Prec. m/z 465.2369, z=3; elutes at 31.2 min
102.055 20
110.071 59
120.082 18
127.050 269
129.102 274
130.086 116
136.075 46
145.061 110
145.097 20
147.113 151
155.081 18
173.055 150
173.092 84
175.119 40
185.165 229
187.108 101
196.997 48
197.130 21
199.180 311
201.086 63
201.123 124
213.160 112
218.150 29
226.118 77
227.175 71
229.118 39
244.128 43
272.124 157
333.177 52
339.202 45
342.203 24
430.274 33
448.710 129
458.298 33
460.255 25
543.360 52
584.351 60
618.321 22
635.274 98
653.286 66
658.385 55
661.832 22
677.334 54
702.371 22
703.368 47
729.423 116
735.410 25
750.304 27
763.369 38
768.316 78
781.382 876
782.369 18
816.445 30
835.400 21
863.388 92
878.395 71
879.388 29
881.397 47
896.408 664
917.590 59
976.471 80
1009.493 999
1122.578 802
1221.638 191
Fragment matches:
- 147.11: y(1)
- 333.18: y(3)
- 618.32: y(5)
- 781.38: y(6)
- 896.41: y(7)
- 448.71: y(7)^2
- 1009.49: y(8)
- 1122.58: y(9)
- 1221.64: y(10)
- 173.06: b(2)
- 272.12: b(3)
- 129.10: y(1)-H2O
- 130.09: y(1)-NH3
- 763.37: y(6)-H2O
- 878.40: y(7)-H2O
- 879.39: y(7)-NH3
- 145.06: a(2)
- 244.13: a(3)
- 185.17: int. VL-CO
- 199.18: int. LL-CO
- 201.12: int. LD-CO
- 213.16: int. VL
- 227.18: int. LL
- 229.12: int. LD
- 342.20: int. LLD
- 102.06: immonium E
- 136.08: immonium Y
Sequences that fit:
- GDVLLDYREGEK - firm
Modified residues: none
Elemental formula: C60H96N16O22
Calculated mass: 1392.6885 Da
Precursor error: +0.3 ppm
Bonds covered: 8 of 11
Organism: Sordaria macrospora

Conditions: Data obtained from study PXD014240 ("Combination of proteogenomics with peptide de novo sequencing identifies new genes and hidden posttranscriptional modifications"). The sample was sourced from Sordaria macrospora. Sample conditions: strain: R19027 (wild type); genotype: wild type; genome: PRJNA391581; material: mycelium; time: 7 days; medium: BMM liquid medium; method: trypsin digestion, pH 8. Proteolytic enzyme: trypsin.